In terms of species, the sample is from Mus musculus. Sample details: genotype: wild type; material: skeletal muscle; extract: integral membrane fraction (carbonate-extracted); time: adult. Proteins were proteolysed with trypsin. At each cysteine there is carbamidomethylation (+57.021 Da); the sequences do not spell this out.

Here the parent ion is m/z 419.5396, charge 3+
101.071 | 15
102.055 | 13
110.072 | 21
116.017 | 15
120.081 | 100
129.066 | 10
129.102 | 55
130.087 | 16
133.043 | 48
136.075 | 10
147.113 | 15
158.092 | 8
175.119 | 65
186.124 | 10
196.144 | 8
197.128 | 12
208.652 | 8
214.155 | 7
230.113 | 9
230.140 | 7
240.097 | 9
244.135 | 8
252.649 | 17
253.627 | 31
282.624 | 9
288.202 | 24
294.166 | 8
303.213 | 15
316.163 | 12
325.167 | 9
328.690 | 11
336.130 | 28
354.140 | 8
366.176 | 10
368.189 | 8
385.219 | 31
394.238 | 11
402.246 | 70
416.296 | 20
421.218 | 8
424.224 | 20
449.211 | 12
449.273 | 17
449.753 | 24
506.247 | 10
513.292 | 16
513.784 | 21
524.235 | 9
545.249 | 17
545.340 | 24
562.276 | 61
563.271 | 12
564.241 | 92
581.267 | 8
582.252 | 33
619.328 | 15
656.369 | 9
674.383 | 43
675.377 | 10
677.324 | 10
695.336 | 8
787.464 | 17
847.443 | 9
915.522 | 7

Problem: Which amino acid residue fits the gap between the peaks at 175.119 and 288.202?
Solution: The match is leucine or isoleucine (L/I): gap 113.083, residue mass 113.084.

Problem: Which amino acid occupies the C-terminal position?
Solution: R, that is, arginine.

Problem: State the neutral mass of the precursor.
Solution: By the relation M = (m/z − 1.00728) × 3, M is 1255.597 Da.

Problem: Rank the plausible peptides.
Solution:
1. ESHLDICNLR: confident, 99%

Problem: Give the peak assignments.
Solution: y1 +R 175.119; y2 +L 288.202; y3 +N 402.246; y4 +C 562.276; b3 +ESH 354.140; b5 +LD 582.252; b6 +I 695.336; y1-NH3 158.092; y3-NH3 385.219; y4-NH3 545.249; b3-H2O 336.130; b4-H2O 449.211; b5-H2O 564.241; b5-H2O 2+ 282.624; b6-H2O 677.324; a1 102.055; int(HLD) 366.176; imm(H) 110.072; imm(C(cam)) 133.043
Another precursor seems to contribute: GKQAFTQQIEELKR [z=4] - b2 186.124; y2 303.213; y3 416.296; y4 545.340; y5 674.383; y6 787.464; y7 915.522